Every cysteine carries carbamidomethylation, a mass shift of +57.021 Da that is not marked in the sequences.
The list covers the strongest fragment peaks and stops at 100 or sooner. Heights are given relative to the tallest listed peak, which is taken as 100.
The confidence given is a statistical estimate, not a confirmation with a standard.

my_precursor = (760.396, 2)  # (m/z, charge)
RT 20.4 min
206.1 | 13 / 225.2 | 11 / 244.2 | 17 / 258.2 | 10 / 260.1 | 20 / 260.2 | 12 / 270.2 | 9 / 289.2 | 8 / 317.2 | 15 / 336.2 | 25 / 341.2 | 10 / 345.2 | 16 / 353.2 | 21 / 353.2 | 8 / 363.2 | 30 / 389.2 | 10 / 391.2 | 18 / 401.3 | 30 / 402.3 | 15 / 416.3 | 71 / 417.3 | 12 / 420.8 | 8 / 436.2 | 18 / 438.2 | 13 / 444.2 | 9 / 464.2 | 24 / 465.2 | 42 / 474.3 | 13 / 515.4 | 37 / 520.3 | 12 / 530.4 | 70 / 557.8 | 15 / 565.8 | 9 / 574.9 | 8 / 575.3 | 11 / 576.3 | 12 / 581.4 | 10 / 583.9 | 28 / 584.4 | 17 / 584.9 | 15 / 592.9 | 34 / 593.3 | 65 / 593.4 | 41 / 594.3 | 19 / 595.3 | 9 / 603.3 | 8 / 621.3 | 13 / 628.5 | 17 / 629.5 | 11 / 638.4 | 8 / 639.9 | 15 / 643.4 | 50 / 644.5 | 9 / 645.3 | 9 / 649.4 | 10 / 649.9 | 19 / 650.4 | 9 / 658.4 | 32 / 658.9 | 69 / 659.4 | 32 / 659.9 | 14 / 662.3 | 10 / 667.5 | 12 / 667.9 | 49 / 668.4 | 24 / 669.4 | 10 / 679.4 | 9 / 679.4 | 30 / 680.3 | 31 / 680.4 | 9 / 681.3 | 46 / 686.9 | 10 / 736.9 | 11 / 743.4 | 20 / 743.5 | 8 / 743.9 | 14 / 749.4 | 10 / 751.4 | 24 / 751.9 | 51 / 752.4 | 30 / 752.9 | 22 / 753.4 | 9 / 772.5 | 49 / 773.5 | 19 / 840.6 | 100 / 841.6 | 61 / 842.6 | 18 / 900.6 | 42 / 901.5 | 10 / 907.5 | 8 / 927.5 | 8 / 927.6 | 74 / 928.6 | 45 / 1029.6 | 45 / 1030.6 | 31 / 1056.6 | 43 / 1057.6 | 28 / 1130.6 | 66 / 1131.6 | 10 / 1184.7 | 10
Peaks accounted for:
y2	260.1
b3	336.2
y4	416.3
y4 13C	417.3
y8(2+)	420.8
a4	436.2
b4	464.2
y5	515.4
b5-H2O	575.3
b5-NH3	576.3
y11(2+)	592.9
b5	593.3
y6	628.5
y12(2+)	658.4
b6-H2O	662.3
b6	680.3
y13(2+)	686.9
y7	743.4
prec-H2O(2+)	751.4
y8	840.6
y8 13C	841.6
y9	927.6
y9 13C	928.6
y10	1056.6
y10 13C	1057.6
y11	1184.7
Putative peptide: FGMQESPDLVGVLK
Certainty: almost certain, 99%
Mods: none; Matched intensity: 36%; Cleavages seen: 11 of 13; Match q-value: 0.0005; From protein: Reticulon-like protein 2 (RTN2, Q12443); Residues whose order the peaks leave open: G11-V12, L13-K14

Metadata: The sample material stems from Saccharomyces cerevisiae. Sample details: strain: BY4741; material: isolated vacuoles; genotype: vps35 deletion; time: stationary phase. Proteins were subjected to digestion with trypsin. Fragment tolerance: 0.5 m/z.